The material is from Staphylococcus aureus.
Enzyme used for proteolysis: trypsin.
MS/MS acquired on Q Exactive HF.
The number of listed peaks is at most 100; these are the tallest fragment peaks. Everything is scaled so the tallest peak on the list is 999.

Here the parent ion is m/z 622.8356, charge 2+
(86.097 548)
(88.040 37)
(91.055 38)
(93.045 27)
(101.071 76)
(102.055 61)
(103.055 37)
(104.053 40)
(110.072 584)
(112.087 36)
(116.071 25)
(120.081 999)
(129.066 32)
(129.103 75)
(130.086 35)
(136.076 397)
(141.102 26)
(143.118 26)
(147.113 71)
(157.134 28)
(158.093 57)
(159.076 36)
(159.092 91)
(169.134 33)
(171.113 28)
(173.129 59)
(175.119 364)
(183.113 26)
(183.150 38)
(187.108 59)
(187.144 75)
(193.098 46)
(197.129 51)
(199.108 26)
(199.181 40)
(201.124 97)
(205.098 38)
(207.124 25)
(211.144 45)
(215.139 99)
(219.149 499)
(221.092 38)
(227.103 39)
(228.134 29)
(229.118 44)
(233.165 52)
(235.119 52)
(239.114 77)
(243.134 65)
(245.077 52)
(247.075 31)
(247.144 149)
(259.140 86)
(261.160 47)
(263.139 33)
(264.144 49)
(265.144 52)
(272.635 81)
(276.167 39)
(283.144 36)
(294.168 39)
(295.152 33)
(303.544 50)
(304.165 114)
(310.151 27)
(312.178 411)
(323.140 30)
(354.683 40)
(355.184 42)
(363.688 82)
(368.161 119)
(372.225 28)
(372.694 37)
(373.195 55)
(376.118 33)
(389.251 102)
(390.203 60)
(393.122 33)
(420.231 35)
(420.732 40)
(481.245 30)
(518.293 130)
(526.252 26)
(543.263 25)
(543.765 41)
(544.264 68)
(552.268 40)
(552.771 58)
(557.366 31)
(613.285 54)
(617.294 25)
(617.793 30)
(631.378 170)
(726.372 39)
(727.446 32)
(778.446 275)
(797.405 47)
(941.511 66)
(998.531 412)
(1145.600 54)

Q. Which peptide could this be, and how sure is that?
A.
#1 VFGYFIEITR (firm, 99%)

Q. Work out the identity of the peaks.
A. imm F = 120.081, imm L/I = 86.097, a_2 = 219.149, y_8 = 998.531, imm Y = 136.076, y_1 = 175.119, y_6 = 778.446, y_5 = 631.378, b_2 = 247.144, y_4 = 518.293, int(FGY) = 368.161, b_3 = 304.165, y_3 = 389.251, int(IT) = 215.139, y_2-17 = 259.140, int(IT-28) = 187.144, y_7 = 941.511, int(IE) = 243.134, imm E = 102.055, int(FIE) = 390.203, y_1-17 = 158.093, y_9 = 1145.600, int(FI-28) = 233.165, int(IT-18) = 197.129, int(FI) = 261.160, int(GY-28) = 193.098, y_2 = 276.167, int(FG) = 205.098, int(GY) = 221.092, imm R-17 = 112.087, int(GYFI) = 481.245, y_3-17 = 372.225
Probable second peptide in the scan: HTAPHVTLMDEIDVQALWDHR, 4+, precursor 621.81. Ions: b_2 = 239.114, b_3 = 310.151, y_2 = 312.178, b_5 = 544.264, y_4 = 613.285, y_5 = 726.372, y_6 = 797.405